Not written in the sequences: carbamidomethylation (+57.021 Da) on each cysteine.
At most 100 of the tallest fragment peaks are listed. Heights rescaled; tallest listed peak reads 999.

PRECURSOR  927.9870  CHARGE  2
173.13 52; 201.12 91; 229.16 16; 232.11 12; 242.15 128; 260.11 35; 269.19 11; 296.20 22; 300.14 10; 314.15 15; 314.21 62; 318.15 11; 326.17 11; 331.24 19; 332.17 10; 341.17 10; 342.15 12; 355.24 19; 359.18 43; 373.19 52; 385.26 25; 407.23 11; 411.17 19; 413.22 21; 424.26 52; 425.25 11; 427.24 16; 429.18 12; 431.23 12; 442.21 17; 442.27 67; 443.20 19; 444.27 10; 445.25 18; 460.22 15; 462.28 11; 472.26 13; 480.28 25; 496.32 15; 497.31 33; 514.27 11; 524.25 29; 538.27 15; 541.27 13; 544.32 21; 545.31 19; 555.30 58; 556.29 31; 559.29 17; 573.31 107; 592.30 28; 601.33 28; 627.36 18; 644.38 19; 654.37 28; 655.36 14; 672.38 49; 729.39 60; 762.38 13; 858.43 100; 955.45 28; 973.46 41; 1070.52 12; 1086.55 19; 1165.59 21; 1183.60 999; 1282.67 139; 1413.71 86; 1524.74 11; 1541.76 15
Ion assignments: 173.13 = a2 | 201.12 = b2 | 229.16 = y2 | 232.11 = int. QM-CO | 242.15 = int. LQ | 260.11 = int. QM | 296.20 = b3-H2O | 314.21 = b3 | 326.17 = int. PLD | 355.24 = int. LLQ | 359.18 = int. QMV | 373.19 = int. LQM | 385.26 = y3 | 424.26 = b4-H2O | 442.27 = b4 | 472.26 = int. LQMV | 545.31 = a5 | 555.30 = b5-H2O | 556.29 = b5-NH3 | 573.31 = b5 | 592.30 = y11++ | 601.33 = y5 | 644.38 = a6 | 654.37 = b6-H2O | 655.36 = b6-NH3 | 672.38 = b6 | 729.39 = y7 | 762.38 = y14-H2O++ | 858.43 = y8 | 955.45 = y9-H2O | 973.46 = y9 | 1086.55 = y10 | 1165.59 = b11-H2O | 1183.60 = b11 | 1282.67 = y12 | 1413.71 = y13 | 1524.74 = y14-NH3 | 1541.76 = y14
Potential peptides:
1. SLLQMVPLDEGASERPL: very strong, 99%
Formula: C80H135N21O27S | Theoretical neutral mass: 1853.9557 Da | Precursor mass error: +2.0 ppm | Share of listed intensity explained: 84% | From protein: Inositol polyphosphate 5-phosphatase OCRL (OCRL, Q01968) | Observed mass: 1853.959 Da | Residues whose order the peaks leave open: S1-L2, S13-E14, P16-L17

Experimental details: The sample analysed here came from Homo sapiens. The peptide ions were fragmented by HCD.